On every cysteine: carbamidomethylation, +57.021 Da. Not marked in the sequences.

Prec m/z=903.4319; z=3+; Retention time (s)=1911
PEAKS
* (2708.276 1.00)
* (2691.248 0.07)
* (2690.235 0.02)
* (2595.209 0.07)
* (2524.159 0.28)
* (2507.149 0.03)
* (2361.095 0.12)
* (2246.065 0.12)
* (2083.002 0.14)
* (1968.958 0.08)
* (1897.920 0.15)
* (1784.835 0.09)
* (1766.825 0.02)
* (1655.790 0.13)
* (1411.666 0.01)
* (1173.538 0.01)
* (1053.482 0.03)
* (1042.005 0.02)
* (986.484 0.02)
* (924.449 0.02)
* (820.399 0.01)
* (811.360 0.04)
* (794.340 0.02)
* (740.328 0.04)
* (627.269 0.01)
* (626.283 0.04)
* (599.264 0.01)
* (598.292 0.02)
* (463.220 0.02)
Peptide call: IAYDYNALEPFVDTDTMNIHHTK
Reliability: fairly confident, 90%
Elemental formula: C121H178N30O39S; Error: +5.6 ppm; Intensity explained: 93%; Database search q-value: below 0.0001; Neutral mass: 2707.274 Da
Fragment annotation:
m/z 463.220: b4
m/z 598.292: a5
m/z 626.283: b5
m/z 740.328: b6
m/z 794.340: b7-NH3
m/z 811.360: b7
m/z 924.449: b8
m/z 1042.005: y18++
m/z 1411.666: y12
m/z 1655.790: y14
m/z 1766.825: y15-H2O
m/z 1784.835: y15
m/z 1897.920: y16
m/z 1968.958: y17
m/z 2083.002: y18
m/z 2246.065: y19
m/z 2361.095: y20
m/z 2507.149: y21-NH3
m/z 2524.159: y21
m/z 2595.209: y22
m/z 2708.276: parent

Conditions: Species: Phytophthora nicotianae. Conditions of this sample: material: zoospore flagella membrane fraction; time: zoospore stage; medium: V8 liquid medium, then 2% water agar for 7 days, zoospores released in water; extract: membrane-enriched (Mem-PER), SDS-PAGE gel band in-gel tryptic digest. enzyme=trypsin. The spectra were recorded on timsTOF Pro.